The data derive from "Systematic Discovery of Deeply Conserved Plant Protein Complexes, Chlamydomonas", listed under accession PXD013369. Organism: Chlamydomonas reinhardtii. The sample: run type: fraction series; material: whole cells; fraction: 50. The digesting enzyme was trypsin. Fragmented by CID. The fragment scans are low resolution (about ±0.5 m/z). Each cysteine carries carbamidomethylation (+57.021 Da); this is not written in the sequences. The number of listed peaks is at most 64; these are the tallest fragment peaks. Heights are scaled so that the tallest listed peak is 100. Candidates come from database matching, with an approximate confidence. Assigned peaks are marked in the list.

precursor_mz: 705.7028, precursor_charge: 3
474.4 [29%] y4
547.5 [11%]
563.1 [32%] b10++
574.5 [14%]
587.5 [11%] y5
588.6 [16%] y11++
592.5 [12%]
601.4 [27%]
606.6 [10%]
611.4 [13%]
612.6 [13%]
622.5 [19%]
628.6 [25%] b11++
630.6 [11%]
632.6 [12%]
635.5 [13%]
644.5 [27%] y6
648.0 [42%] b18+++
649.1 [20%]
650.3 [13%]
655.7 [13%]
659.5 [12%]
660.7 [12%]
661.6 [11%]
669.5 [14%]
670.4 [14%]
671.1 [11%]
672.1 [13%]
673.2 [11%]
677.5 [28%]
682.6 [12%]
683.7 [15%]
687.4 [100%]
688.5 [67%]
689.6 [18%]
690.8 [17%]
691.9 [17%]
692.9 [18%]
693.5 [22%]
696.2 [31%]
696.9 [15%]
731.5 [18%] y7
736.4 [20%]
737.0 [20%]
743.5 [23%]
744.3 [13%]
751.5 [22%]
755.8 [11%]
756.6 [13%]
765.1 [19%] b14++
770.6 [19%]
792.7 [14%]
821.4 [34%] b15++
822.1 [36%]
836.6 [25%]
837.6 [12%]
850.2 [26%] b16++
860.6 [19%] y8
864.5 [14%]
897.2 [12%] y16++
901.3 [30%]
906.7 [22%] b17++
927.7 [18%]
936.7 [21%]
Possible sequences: {"KGHFDELIALMESGIGLER": "99%"}
Mods: none
Formula: C93H151N25O29S
Precursor mass error: +1.7 ppm
Intensity explained: 26%
Bonds covered: 11 of 18
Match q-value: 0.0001
Source protein: Clathrin heavy chain (CHLRE_02g101400v5, A0A2K3E2B8)
Protein positions: 1304-1322
Species: Chlamydomonas reinhardtii
Observed mass: 2114.087 Da